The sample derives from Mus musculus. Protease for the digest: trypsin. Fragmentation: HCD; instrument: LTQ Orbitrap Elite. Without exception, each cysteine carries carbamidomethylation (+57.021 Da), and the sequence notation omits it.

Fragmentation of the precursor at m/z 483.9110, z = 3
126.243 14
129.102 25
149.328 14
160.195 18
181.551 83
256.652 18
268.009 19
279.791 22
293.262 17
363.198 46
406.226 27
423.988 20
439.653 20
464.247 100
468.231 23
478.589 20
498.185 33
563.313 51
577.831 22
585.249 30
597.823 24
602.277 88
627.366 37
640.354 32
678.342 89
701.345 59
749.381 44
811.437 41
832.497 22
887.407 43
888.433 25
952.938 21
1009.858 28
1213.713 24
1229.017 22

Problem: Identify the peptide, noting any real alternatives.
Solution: KEDTQVADVTTSR [99%]

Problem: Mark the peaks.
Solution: y3 at 363.198, y4 at 464.247, y5 at 563.313, y6 at 678.342, y7 at 749.381, b5 at 602.277, b6 at 701.345, b8 at 887.407, b5-NH3 at 585.249

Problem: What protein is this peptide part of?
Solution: Fatty acid synthase (Fasn, P19096), residues 1071 to 1083.